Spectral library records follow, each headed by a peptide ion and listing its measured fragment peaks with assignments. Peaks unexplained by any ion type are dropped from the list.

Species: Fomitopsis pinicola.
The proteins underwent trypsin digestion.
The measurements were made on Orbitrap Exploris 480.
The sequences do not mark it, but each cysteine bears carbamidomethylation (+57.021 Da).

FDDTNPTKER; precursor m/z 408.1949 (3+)
120.081 100 imm F
158.094 5 y1-NH3
175.119 55 y1
235.109 10 a2
304.162 5 y2
315.682 6 y5²⁺
432.257 7 y3
480.742 6 y8²⁺
533.309 5 y4
538.260 4 y9²⁺
630.361 37 y5
Probability: 0.99

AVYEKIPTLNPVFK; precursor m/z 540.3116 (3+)
120.081 26 imm F
129.102 72 y1-H2O
130.086 5 y1-NH3
136.076 28 imm Y
143.118 100 a2
147.113 12 y1
171.112 23 b2
245.655 7 y4²⁺
265.119 10 int. YE-CO
293.113 8 int. YE
294.181 12 y2
421.209 7 int. YEK
426.238 7 int. PTLN
490.305 20 y4
534.292 19 int. YEKI
604.343 8 y5
704.396 6 b6
717.427 6 y6
915.529 73 y8
1028.615 11 y9
Probability: 0.99

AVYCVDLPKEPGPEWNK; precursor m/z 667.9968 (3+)
129.102 23 y1-H2O
130.086 5 y1-NH3
133.044 11 imm C(cam)
136.076 71 imm Y
143.118 100 a2
147.114 5 y1
159.092 7 imm W
171.113 32 b2
201.123 6 int. DL-CO
226.156 19 int. PK
229.119 6 int. DL
261.157 13 y2
284.123 7 int. EPG
324.101 28 int. YC
355.200 9 int. PKE
375.133 19 int. CVD
414.206 6 y7²⁺
447.241 6 y3
538.199 11 int. YCVD
591.299 13 y10²⁺
647.837 6 y11²⁺
754.887 8 y13²⁺
755.391 10 y13²⁺+i
810.390 8 y7-NH3
827.407 51 y7
834.905 17 y14²⁺
916.433 11 y15²⁺
916.943 15 y15²⁺+i
938.450 7 y8-H2O
1084.539 6 y9
1181.594 34 y10
1409.655 6 b13-NH3
Probability: 0.99